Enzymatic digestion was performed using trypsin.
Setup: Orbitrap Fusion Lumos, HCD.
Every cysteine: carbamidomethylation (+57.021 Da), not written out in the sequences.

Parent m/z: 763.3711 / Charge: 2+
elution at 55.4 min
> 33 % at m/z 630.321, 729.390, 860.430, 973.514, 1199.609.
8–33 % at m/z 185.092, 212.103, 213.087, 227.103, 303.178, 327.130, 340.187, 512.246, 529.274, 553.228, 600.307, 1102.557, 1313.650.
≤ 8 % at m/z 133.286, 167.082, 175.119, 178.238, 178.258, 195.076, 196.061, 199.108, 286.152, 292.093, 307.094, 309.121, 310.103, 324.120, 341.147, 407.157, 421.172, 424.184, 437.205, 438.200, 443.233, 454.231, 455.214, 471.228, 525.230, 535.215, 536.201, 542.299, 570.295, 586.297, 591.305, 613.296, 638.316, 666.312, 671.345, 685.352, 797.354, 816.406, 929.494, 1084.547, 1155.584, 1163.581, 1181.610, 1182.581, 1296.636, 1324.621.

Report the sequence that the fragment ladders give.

At charge 2+, a precursor m/z of 763.3711 gives a neutral mass of 1524.728 Da.

With water plus a proton (19.018) as the starting point, the y ladder from the C-terminus reads:
y1 175.119: +156.101 = R
y2 303.178: +128.059 = Q
y4 529.274: +226.096 = possibly E + P
y5 630.321: +101.047 = T
y6 729.390: +99.069 = V
y7 860.430: +131.040 = M
y8 973.514: +113.084 = L/I
y9 1102.557: +129.043 = E
y10 1199.609: +97.052 = P
y11 1313.650: +114.041 = N
What is left from the last y ion to MH+: 212.08 = possibly D + P

b fragments, read from the N-terminus, starting with one proton (1.007):
b2 213.087: +212.080 = possibly D + P
b3 327.130: +114.043 = N
b4 424.184: +97.054 = P
b5 553.228: +129.044 = E
b6 666.312: +113.084 = L/I
b7 797.354: +131.042 = M

What the steps support is [212.080]NPELMVT[226.096]QR; they leave the rest open. L is written for L/I.

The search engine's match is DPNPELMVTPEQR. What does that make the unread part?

The gap of 212.080 is DP, calculated 212.080.
The gap of 226.096 is PE, calculated 226.095.
Total: 1524.724 Da calculated, 1524.728 Da from the precursor.

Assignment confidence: 99%
Marked peaks:
- y1, 175.119
- a2, 185.092
- b2-H2O, 195.076
- int. TP, 199.108
- int. PN, 212.103
- b2, 213.087
- int. PE, 227.103
- y2-NH3, 286.152
- y2, 303.178
- b3-H2O, 309.121
- b3-NH3, 310.103
- b3, 327.130
- int. PEL, 340.187
- int. NPE, 341.147
- b4-NH3, 407.157
- b4, 424.184
- int. PNPE, 438.200
- int. NPEL, 454.231
- int. PELM, 471.228
- y4-NH3, 512.246
- a5, 525.230
- y4, 529.274
- b5-H2O, 535.215
- b5-NH3, 536.201
- b5, 553.228
- int. PELMV, 570.295
- y10-H2O++, 591.305
- y10++, 600.307
- y5-NH3, 613.296
- y5, 630.321
- a6, 638.316
- b6, 666.312
- int. PELMVT, 671.345
- y6, 729.390
- b7, 797.354
- y7, 860.430
- y8, 973.514
- y9-H2O, 1084.547
- y9, 1102.557
- y10-H2O, 1181.610
- y10-NH3, 1182.581
- y10, 1199.609
- y11-NH3, 1296.636
- y11, 1313.650